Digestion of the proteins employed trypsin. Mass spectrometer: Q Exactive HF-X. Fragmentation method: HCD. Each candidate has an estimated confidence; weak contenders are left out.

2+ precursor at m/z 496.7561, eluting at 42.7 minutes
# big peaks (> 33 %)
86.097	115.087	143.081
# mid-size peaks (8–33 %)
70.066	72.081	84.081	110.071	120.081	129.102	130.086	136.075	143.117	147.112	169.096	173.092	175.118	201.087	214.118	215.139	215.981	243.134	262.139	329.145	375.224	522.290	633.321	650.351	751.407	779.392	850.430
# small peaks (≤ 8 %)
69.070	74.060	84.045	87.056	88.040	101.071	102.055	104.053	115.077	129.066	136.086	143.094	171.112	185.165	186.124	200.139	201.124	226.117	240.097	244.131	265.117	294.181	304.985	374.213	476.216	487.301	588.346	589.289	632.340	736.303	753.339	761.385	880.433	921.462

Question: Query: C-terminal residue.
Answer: K = lysine.

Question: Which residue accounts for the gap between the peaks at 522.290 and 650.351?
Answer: The match is glutamine (Q): gap 128.061, residue mass 128.059.

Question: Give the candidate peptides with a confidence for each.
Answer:
- AAAEQFLDK 0.99

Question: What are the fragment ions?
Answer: 84.045 immonium E-H2O | 84.081 immonium K-NH3 | 86.097 immonium L/I | 88.040 immonium D | 101.071 immonium Q | 102.055 immonium E | 115.087 a2 | 120.081 immonium F | 129.102 y1-H2O | 130.086 y1-NH3 | 143.081 b2 | 147.112 y1 | 173.092 internal-AE-CO | 186.124 a3 | 201.087 internal-AE | 214.118 b3 | 244.131 y2-H2O | 262.139 y2 | 329.145 internal-AEQ | 375.224 y3 | 476.216 internal-AEQF | 522.290 y4 | 632.340 y5-H2O | 633.321 y5-NH3 | 650.351 y5 | 761.385 y6-H2O | 779.392 y6 | 850.430 y7 | 921.462 y8

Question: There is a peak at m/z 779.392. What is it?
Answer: The ion observed at m/z 779.392 is y6. It represents the last 6 residues (EQFLDK), charge 1+.

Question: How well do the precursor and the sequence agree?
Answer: Theoretical m/z = 496.7560, thus error = +0.2 ppm.

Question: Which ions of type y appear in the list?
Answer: y1, y2, y3, y4, y5, y6, y7 and y8.